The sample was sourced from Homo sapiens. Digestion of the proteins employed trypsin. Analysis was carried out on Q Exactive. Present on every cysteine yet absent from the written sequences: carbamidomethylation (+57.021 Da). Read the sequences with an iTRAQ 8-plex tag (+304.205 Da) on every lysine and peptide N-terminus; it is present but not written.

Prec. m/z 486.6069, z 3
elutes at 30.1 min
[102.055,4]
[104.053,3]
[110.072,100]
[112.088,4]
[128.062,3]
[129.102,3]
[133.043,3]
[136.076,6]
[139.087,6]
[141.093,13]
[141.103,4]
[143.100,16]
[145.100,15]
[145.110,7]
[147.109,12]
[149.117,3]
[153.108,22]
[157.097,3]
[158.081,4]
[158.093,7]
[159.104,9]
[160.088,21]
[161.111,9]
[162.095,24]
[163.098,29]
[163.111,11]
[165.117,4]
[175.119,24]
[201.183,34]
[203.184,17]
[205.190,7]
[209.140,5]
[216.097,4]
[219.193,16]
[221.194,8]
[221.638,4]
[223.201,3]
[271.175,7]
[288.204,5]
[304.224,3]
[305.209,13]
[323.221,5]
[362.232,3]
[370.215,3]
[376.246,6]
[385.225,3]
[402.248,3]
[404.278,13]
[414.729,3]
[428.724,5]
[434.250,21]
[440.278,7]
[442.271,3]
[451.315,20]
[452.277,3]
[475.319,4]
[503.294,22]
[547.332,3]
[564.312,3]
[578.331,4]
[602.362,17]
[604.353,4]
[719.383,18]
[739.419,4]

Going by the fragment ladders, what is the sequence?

A precursor at m/z 486.6069 with charge 3+ means a neutral mass of 1456.799 Da.

y ions, from the C-terminus, starting at water plus a proton (19.018):
y1 175.119: +156.101 = R
y2 288.204: +113.085 = L/I
y3 402.248: +114.044 = N
y4 503.294: +101.046 = T
y5 602.362: +99.068 = V
y6 739.419: +137.057 = H
Remainder from the last y ion to MH+: 718.39 = residues not identified by this step

From a start of one proton (1.007), the b ions read from the N-terminal end:
b1 434.250: +433.243 = E with the terminal +304.21
b2 547.332: +113.082 = L/I
b3 604.353: +57.021 = G
b4 719.383: +115.030 = D

The peptide ELGDHVTNLR is the match, with a theoretical mass of 1456.794 Da. Note that the steps do not separate L from I.

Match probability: 99%
Fragment matches: y1 +R = 175.119, y2 +L = 288.204, y3 +N = 402.248, y4 +T = 503.294, y5 +V = 602.362, y6 +H = 739.419, y6^2 = 370.215, b1 +E = 434.250, b2 +L = 547.332, b3 +G = 604.353, b4 +D = 719.383, b5^2 +H = 428.724, y1-NH3 = 158.093, y2-NH3 = 271.175, y3-NH3 = 385.225, Imm-E = 102.055, Imm-H = 110.072, Imm-R-NH3 = 112.088